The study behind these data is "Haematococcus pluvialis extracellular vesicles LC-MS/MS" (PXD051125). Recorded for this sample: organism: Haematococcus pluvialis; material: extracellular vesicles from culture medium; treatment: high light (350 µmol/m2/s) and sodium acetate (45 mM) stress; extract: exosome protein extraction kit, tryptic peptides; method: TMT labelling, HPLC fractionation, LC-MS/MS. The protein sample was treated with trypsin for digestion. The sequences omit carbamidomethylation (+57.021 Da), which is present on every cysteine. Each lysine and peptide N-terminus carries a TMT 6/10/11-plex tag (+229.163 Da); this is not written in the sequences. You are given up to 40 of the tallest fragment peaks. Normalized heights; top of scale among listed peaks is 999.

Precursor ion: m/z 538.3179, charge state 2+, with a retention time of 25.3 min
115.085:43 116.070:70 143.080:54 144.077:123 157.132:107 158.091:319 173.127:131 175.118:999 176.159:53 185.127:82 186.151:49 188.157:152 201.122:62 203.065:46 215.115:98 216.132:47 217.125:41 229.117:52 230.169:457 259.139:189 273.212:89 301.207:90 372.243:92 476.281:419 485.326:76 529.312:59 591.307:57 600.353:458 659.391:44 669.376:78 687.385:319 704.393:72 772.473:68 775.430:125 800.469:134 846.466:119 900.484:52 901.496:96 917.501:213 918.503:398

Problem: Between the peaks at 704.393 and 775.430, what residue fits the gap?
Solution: A residue mass of 71.037, that of alanine (A), matches the observed gap of 71.037.

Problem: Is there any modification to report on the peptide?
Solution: No, nothing to report.

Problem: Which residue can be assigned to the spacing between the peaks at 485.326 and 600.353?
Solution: Observed 115.027, residue mass 115.027, matched to aspartate (D).

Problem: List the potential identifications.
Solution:
- AAIDSLTR, confident, 99%

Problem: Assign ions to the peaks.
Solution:
y1 175.118
b4 600.353
whole tag 230.169
y4 476.281
y1-NH3 158.091
b5 687.385
y2-NH3 259.139
b6 800.469
int(SL-CO) 173.127
y7 775.430
int(AI-CO) 157.132
b2 372.243
b1 301.207
a1 273.212
int(AI) 185.127
b5-H2O 669.376
b3 485.326
y6 704.393
a6 772.473
int(SL) 201.122
prec-H2O 2+ 529.312
y5 591.307
int(ID) 229.117
int(DS) 203.065
a5 659.391